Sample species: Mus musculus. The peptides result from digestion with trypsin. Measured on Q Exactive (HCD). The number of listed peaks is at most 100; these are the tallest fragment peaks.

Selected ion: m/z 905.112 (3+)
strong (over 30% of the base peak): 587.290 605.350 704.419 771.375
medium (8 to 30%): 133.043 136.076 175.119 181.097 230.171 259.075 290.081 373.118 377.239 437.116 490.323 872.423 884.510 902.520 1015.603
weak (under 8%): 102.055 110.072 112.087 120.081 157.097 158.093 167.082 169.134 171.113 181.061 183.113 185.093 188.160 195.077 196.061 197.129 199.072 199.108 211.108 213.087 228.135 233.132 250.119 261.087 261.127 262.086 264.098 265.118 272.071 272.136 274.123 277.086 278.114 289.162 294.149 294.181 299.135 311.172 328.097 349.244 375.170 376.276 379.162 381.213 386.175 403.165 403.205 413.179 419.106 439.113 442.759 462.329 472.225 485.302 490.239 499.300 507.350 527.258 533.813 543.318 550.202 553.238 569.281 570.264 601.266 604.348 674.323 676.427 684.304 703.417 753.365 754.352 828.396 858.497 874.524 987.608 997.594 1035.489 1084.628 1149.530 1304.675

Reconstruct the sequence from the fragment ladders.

Precursor (3+) at m/z 905.112: neutral mass 2712.314 Da.

y ladder, read from the C-terminal end, beginning with water plus a proton (19.018):
y1 175.119: +156.101 = R
y2 289.162: +114.043 = N
y3 403.205: +114.043 = N
y4 490.239: +87.034 = S
y5 587.290: +97.051 = P
y6 674.323: +87.033 = S
y7 771.375: +97.052 = P
y8 872.423: +101.048 = T
y9 1035.489: +163.066 = Y
y10 1149.530: +114.041 = N
Beyond the last y ion, up to the whole peptide (MH+): 1563.79 = residues left unassigned

For the b series, read from the N-terminus and start from a proton (1.007):
b1 377.239: +376.232 = F with the terminal +229.16
b2 490.323: +113.084 = L/I
b3 605.350: +115.027 = D
b4 704.419: +99.069 = V
b6 902.520: +198.101 = tentatively P + T, order unknown
b7 1015.603: +113.083 = L/I
b9 1304.675: +289.072 = tentatively C(+57.02) + E, order unknown

The complement of y 1149.530 lies 260.12 from b 1304.675: tentatively L/I + M(+15.99), or P + Y, order unknown

The steps fix [+229.1629]-FLDV<gap 198.101>L<gap 289.072><gap 260.12>NYTPSPSNNR, where a mass stands for residues that they leave open. L is written for L/I.

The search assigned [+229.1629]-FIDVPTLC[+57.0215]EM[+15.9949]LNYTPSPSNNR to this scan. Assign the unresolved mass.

- PT: calculated 198.100, observed 198.101
- C[+57.0215]E: calculated 289.073, observed 289.072
- M[+15.9949]L: calculated 260.119, observed 260.12
The whole peptide comes to 2712.309 Da, against 2712.314 measured.

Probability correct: 0.99
Assignments: 175.12 -> y1, 289.16 -> y2, 403.21 -> y3, 490.24 -> y4, 587.29 -> y5, 294.15 -> y5++, 674.32 -> y6, 771.38 -> y7, 872.42 -> y8, 1035.49 -> y9, 1149.53 -> y10, 377.24 -> b1, 490.32 -> b2, 605.35 -> b3, 704.42 -> b4, 902.52 -> b6, 1015.60 -> b7, 1304.68 -> b9, 158.09 -> y1-NH3, 272.14 -> y2-NH3, 386.18 -> y3-NH3, 472.23 -> y4-H2O, 569.28 -> y5-H2O, 570.26 -> y5-NH3, 753.37 -> y7-H2O, 754.35 -> y7-NH3, 884.51 -> b6-H2O, 997.59 -> b7-H2O, 349.24 -> a1, 462.33 -> a2, 676.43 -> a4, 874.52 -> a6, 987.61 -> a7, 157.10 -> internal PS-CO, 167.08 -> internal PS-H2O, 169.13 -> internal VP-CO, 171.11 -> internal PT-CO, 181.10 -> internal PT-H2O, 185.09 -> internal PS, 197.13 -> internal VP, 199.11 -> internal PT, 228.14 -> internal LN, 233.13 -> internal M[+15.9949]L-CO, 250.12 -> internal NY-CO, 259.08 -> internal EM[+15.9949]-H2O, 261.13 -> internal M[+15.9949]L, 262.09 -> internal C[+57.0215]E-CO, 265.12 -> internal YT, 272.07 -> internal C[+57.0215]E-H2O, 274.12 -> internal LC[+57.0215], 277.09 -> internal EM[+15.9949], 278.11 -> internal NY, 290.08 -> internal C[+57.0215]E, 299.14 -> internal PSN, 375.17 -> internal TLC[+57.0215], 379.16 -> internal NYT, 403.17 -> internal LC[+57.0215]E, 413.18 -> internal PSNN, 419.11 -> internal C[+57.0215]EM[+15.9949]-H2O, 437.12 -> internal C[+57.0215]EM[+15.9949], 550.20 -> internal LC[+57.0215]EM[+15.9949], 601.27 -> internal PTLC[+57.0215]E, 102.06 -> immonium E, 112.09 -> immonium R-NH3, 120.08 -> immonium F, 133.04 -> immonium C(cam), 136.08 -> immonium Y, 230.17 -> intact tag